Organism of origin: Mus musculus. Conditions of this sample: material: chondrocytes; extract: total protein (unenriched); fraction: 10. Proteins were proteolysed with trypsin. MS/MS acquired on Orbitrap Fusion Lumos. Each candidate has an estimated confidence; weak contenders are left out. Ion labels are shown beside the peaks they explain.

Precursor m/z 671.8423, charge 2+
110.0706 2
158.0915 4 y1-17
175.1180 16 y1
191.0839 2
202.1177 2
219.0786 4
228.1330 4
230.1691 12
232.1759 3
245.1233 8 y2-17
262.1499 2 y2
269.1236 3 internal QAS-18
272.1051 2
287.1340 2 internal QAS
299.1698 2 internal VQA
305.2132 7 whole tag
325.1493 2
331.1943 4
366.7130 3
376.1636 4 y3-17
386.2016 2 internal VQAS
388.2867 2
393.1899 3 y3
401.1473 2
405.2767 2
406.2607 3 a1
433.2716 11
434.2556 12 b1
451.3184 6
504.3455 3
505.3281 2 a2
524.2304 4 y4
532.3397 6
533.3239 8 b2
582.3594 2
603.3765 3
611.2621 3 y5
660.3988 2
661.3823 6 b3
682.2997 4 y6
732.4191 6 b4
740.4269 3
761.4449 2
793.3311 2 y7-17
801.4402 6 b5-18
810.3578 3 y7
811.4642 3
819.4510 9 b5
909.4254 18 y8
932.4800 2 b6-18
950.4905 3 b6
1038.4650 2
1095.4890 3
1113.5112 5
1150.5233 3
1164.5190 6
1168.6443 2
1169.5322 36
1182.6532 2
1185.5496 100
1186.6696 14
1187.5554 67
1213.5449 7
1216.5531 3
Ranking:
1) (tmtpro)-EVQASMMSR - very high
Elemental formula: C48[13C]7H96N14[15N]2O18S2; Theoretical neutral mass: 1341.6705 Da; Precursor error: -0.4 ppm; Matched intensity: 30%; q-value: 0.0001; Source protein: Cytoskeleton-associated protein 4 (Ckap4, Q8BMK4); Organism: Mus musculus; Order not fixed by the main ion series: none